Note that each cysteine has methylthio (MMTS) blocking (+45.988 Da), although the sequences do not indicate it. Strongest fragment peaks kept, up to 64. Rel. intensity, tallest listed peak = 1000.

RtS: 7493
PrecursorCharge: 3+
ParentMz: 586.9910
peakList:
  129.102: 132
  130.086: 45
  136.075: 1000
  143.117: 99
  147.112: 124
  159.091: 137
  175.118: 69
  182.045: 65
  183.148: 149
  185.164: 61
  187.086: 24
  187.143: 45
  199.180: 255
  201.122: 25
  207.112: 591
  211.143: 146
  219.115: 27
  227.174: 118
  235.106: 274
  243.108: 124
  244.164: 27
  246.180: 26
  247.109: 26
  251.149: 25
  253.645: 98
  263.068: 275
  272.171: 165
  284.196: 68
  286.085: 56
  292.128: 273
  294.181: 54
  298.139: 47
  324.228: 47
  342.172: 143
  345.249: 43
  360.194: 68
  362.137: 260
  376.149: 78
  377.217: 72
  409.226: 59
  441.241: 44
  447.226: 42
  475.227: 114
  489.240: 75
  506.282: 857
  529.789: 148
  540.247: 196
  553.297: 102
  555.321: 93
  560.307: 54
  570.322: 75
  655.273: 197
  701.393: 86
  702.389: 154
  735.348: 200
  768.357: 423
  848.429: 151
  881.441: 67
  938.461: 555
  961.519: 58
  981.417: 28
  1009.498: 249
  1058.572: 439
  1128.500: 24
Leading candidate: ILDM[Oxidation]VIPLINDPHPR
Est. probability: 99%
Molecular formula: C79H131N21O22S
Calculated mass: 1757.9498 Da
Precursor error: +0.8 ppm
Intensity explained: 33%
Bond coverage: 10 of 14
Taxon: Saccharomyces cerevisiae
Fragment ions: y4 at 506.282 | y9 at 1058.572 | DM[Oxidation]V internal at 362.137 | a2 at 199.180 | y6 at 735.348 | y2 at 272.171 | y7 at 848.429 | y9++ at 529.789 | b2 at 227.174 | PLIND internal at 553.297 | y4++ at 253.645 | b6 at 701.393 | b4 at 489.240 | y1 at 175.118 | M[Oxidation]VI internal at 360.194 | y3 at 409.226 | y8 at 961.519 | IPL internal at 324.228

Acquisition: The sample was prepared from Saccharomyces cerevisiae. Recorded for this sample: material: whole cell lysate, affinity pulldown eluate; medium: YPD; time: mid-exponential phase. Protein cleavage by trypsin. The data come from Q Exactive.